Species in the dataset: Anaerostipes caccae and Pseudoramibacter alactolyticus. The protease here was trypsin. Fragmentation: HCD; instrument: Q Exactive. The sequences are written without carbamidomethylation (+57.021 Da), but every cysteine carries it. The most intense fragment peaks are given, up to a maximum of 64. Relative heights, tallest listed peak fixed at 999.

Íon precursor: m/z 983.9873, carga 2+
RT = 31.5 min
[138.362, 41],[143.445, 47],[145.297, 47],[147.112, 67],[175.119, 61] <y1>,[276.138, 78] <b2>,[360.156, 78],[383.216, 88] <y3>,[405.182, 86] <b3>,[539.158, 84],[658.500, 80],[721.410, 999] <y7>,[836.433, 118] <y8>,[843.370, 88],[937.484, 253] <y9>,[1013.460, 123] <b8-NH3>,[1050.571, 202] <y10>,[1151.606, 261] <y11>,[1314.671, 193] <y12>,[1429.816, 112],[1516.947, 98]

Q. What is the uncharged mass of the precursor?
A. 1965.960 Da = 2 × (m/z − 1.00728).

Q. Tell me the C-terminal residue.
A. Arginine (R).

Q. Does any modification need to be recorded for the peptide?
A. Yes. On the peptide: oxidation on M1.

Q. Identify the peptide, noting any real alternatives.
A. M[+15.9949]KEFTYTITDPAGIHAR
Conf.: 99%

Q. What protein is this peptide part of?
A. Phosphocarrier, HPr family (HMP0721_0030, E6MDE8, Pseudoramibacter alactolyticus), residues 1 to 17.

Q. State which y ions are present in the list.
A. y1, y3, y7, y8, y9, y10, y11 and y12.

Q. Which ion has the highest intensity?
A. The ion at m/z 721.410 is y7, corresponding to the last 7 residues (PAGIHAR), charge 1+.

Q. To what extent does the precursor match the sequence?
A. The error is -0.9 ppm, given a calculated m/z of 983.9882.